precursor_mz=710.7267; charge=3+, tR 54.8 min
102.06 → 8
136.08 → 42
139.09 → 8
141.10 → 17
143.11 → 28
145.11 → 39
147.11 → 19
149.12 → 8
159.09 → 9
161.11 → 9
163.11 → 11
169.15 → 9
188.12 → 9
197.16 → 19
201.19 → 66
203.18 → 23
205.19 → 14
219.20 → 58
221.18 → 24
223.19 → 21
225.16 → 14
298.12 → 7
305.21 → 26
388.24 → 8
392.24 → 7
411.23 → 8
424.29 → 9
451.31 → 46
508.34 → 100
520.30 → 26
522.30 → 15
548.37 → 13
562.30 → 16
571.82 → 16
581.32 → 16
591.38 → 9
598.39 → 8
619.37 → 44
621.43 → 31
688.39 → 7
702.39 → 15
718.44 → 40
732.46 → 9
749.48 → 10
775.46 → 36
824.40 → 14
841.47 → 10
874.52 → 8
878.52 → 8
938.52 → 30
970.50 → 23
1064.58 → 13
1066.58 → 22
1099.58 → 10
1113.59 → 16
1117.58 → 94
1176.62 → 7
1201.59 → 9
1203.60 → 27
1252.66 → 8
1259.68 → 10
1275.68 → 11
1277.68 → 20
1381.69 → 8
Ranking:
  [iTRAQ8plex]-SQVVGYQGEEQLGK[iTRAQ8plex] (0.99)
PTMs: an iTRAQ 8-plex tag on the N-terminus and an iTRAQ 8-plex tag on K14
Elemental formula: C79[13C]14H152N24[15N]2O30
Monoisotopic mass: 2129.1578 Da
Error: +0.2 ppm
Intensity explained: 39%
Backbone bonds with an ion: 12 of 13
Protein: Malate dehydrogenase (LLUT_LOCUS4802, A0AAV1W3J1)
Protein positions: 84-97
Observed mass: 2129.158 Da
Order taken from the database: G8-E9
Fragment assignments:
immonium E	102.06
immonium Y	136.08
whole tag	305.21
b1+	392.24
y1+	451.31
y2+	508.34
b2+	520.30
a3+	591.38
b3+	619.37
y3+	621.43
b4+	718.44
y4-NH3+	732.46
y4+	749.48
b5+	775.46
y5+	878.52
b6+	938.52
y7+	1064.58
b7+	1066.58
b9+	1252.66
b10+	1381.69

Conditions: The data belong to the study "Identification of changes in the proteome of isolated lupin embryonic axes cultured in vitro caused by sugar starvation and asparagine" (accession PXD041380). Species listed for the study: Lupinus albus and Lupinus mutabilis. Proteins were proteolysed with trypsin. Spectra were acquired on Q Exactive.